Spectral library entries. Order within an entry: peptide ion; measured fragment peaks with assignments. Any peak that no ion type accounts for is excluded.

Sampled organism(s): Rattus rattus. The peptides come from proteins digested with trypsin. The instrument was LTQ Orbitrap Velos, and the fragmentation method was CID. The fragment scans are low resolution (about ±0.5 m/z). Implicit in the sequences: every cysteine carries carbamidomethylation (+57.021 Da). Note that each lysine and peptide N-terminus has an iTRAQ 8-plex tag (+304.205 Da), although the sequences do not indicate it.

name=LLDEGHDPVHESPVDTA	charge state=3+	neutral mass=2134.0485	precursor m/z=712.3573
mass/charge, height, Ion
649.26, 100, b15 3+
683.05, 51, b16 3+
542.89, 47, b7 2+
817.65, 42, b12 2+
973.22, 41, b15 2+
915.73, 39, b14 2+
808.70, 34, b12-H2O 2+
646.48, 32, b3
610.94, 23, b14 3+
773.86, 20, b11 2+
1084.59, 14, b7
641.12, 13, b9 2+
502.26, 12, y5
643.29, 12, y12-H2O 2+ or b15-H2O 3+
577.75, 11, b13 3+
1051.47, 10, y10
647.44, 10, b3 isotope
545.38, 9, b12 3+
485.41, 8, b6 2+
745.60, 8, y14 2+
832.53, 8, b5
1085.56, 8, b7 isotope
418.42, 7, b1
589.34, 7, y6
855.45, 6, y8
288.20, 6, y3-H2O
1052.54, 6, y10 isotope
484.31, 5, y5-H2O
1033.54, 5, y10-H2O
1280.57, 5, b9
Assignment confidence: 99%

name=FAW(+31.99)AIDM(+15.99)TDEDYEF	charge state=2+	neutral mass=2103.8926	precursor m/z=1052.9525
mass/charge, height, Ion
925.57, 100, b5
1180.44, 32, y9
1810.82, 29, b12
1647.77, 24, b11
1532.80, 15, b10
1187.55, 14, b7
741.54, 14, b3
523.26, 14, b2
1403.72, 13, b9
702.37, 12, y5
1288.65, 12, b8
1162.53, 10, y9-H2O
812.46, 9, b4
452.34, 7, b1
1582.72, 7, y12
1653.77, 7, y13
723.37, 6, b3-H2O
900.31, 6, y7-H2O
1629.82, 4, b11-H2O
1635.78, 4, y13-H2O
1181.44, 3, y9 isotope
1293.53, 3, y10
424.44, 3, a1
Assignment confidence: 90%

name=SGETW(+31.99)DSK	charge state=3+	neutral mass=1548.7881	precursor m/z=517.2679
mass/charge, height, Ion
451.39, 100, y1
538.34, 85, y2
550.37, 83, a3 or b7 2+
578.32, 75, b3
653.41, 49, y3
679.40, 36, b4
635.39, 34, y3-H2O
486.66, 28, y5 2+
392.33, 28, b1
440.43, 28, b5-H2O 2+
449.32, 26, b2
477.90, 25, y5-H2O 2+
579.44, 19, b3 isotope
541.33, 16, b7-H2O 2+
897.48, 12, b5
340.14, 12, b4 2+
539.36, 11, y2 isotope
452.38, 11, y1 isotope
661.41, 10, b4-H2O
427.39, 10, y4-H2O 2+
269.70, 9, y2 2+
1012.50, 8, b6
654.46, 8, y3 isotope
450.47, 7, b2 isotope
853.47, 7, y4-H2O
680.43, 5, b4 isotope
871.51, 5, y4
Assignment confidence: 90%

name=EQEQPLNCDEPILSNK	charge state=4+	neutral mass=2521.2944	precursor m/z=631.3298
mass/charge, height, Ion
852.74, 100, y12 2+
819.49, 72, b4
652.47, 53, y3
747.68, 32, y10 2+
562.39, 28, b2
565.37, 28, y2
434.33, 25, b1
820.49, 25, b4 isotope
451.38, 23, y1
691.43, 18, b3
765.61, 17, y4 or b10-H2O 2+
458.96, 16, b5 2+
410.38, 16, b4 2+
488.45, 14, y6 2+
774.66, 13, b10 2+
563.29, 13, b2 isotope
653.46, 12, y3 isotope
383.40, 11, y4 2+
515.37, 11, b6 2+
346.30, 10, b3 2+
843.76, 10, y12-H2O 2+
690.55, 9, y9 2+
879.40, 9, b12 2+
1029.54, 6, b6
566.37, 5, y2 isotope
692.46, 5, b3 isotope
452.41, 4, y1 isotope
916.75, 4, y13 2+
936.18, 4, b13 2+
801.46, 4, b4-H2O
Assignment confidence: 99%

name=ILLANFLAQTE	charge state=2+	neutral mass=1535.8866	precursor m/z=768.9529
mass/charge, height, Ion
1089.78, 100, b7
1160.81, 85, b8
1288.82, 74, b9
976.73, 42, b6
644.56, 34, b3
418.36, 28, b1
531.34, 25, b2
829.68, 24, b5
1119.67, 23, y10
822.50, 16, y7
359.29, 15, y3-H2O
430.33, 15, y4-H2O
1006.68, 14, y9
377.35, 13, y3
249.19, 12, y2
448.37, 12, y4
561.34, 11, y5
708.44, 11, y6
1101.73, 9, y10-H2O
893.49, 8, y8
543.36, 7, y5-H2O
875.58, 7, y8-H2O
1161.80, 6, b8 isotope
Assignment confidence: 99%